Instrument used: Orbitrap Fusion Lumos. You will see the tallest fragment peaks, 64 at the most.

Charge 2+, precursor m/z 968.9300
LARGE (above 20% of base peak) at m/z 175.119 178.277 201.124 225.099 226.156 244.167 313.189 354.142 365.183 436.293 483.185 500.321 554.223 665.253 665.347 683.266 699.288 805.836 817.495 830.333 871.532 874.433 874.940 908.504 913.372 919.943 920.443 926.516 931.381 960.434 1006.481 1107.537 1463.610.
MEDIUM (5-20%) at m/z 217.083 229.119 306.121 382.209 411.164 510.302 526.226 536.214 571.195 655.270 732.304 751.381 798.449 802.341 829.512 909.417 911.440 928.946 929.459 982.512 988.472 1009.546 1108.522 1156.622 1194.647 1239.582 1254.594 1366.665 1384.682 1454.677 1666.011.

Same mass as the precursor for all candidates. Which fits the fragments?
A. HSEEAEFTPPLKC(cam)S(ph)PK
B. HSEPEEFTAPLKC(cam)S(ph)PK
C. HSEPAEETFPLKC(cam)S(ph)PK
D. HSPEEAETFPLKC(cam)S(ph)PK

A
Per candidate, the matched b and y ions number 16 for A, 8 for B, 8 for C and 7 for D.

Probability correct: 0.99
Peak annotations:
244.167	y2
411.164	y3
571.195	y4
699.288	y5
1006.481	y8
1107.537	y9
1254.594	y10
1454.677	y12
225.099	b2
354.142	b3
483.185	b4
554.223	b5
683.266	b6
830.333	b7
931.381	b8
1366.665	b12
226.156	y2-H2O
313.189	y3-H3PO4
908.504	y8-H3PO4
988.472	y8-H2O
1009.546	y9-H3PO4
1156.622	y10-H3PO4
536.214	b5-H2O
665.253	b6-H2O
913.372	b8-H2O
526.226	a5
655.270	a6
802.341	a7
919.943	p-H3PO4(2+)
217.083	internal SE
436.293	internal PPLK
920.443	p-H3PO4(2+) 13C
1108.522	y9 13C